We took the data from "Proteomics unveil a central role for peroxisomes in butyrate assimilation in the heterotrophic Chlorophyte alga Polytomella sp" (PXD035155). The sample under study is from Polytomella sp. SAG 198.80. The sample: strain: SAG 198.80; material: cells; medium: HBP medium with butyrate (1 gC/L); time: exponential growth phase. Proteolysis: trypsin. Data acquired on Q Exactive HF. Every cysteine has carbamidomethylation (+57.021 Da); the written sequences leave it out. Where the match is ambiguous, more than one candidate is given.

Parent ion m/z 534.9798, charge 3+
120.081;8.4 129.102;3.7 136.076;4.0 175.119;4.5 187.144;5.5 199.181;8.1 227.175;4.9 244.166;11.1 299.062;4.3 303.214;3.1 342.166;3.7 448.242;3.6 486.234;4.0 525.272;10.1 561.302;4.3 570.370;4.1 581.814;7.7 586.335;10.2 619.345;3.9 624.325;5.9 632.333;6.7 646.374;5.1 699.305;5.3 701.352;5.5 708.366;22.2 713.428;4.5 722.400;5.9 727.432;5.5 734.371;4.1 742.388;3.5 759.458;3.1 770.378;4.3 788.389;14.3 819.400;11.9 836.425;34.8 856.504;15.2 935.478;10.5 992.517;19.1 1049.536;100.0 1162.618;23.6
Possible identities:
1) LLLTLGGVQFEEKR [high]
Mods: none
Molecular formula: C73H123N19O21
Theoretical neutral mass: 1601.9141 Da
Mass error: +2.2 ppm
Matched intensity: 64%
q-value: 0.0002
From protein: Glutathione S-transferase (PPAR00522_LOCUS2327, A0A7S0ULC7)
Protein positions: 19-32
Identified fragments: 1049.536 is y9, 836.425 is y6, 1162.618 is y10, 708.366 is y5, 992.517 is y8, 819.400 is y6-NH3, 525.272 is y9^2+, 120.081 is imm F, 199.181 is a2, 581.814 is y10^2+, 632.333 is y11^2+, 227.175 is b2, 175.119 is y1, 561.302 is y4, 303.214 is y2